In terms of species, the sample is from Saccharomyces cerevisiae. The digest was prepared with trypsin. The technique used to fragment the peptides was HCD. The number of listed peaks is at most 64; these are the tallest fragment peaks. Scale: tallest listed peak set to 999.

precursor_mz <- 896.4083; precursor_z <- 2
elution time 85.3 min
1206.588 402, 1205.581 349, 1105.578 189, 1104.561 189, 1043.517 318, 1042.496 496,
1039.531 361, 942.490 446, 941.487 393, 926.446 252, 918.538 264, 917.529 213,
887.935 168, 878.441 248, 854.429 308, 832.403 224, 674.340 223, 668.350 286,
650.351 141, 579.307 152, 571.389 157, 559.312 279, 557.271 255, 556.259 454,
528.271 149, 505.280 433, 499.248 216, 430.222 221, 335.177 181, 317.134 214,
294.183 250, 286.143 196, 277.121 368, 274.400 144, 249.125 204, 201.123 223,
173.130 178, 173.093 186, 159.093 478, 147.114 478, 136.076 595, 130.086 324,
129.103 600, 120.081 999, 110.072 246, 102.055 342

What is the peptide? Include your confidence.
{"GDIDWYTSWYGLGMK": "99%"}

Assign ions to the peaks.
ion	m/z
y1-H2O	129.103
y1-NH3	130.086
immonium Y	136.076
y1	147.114
immonium W	159.093
b3	286.143
y3	335.177
y5	505.280
y6	668.350
y7	854.429
y9	1042.496
y10	1205.581
y10 M+1	1206.588

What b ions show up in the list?
b3.

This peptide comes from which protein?
Mitochondrial genome maintenance protein MGM101 (MGM101, P32787), residues 97 to 111.

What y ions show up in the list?
y1, y3, y5, y6, y7, y9 and y10.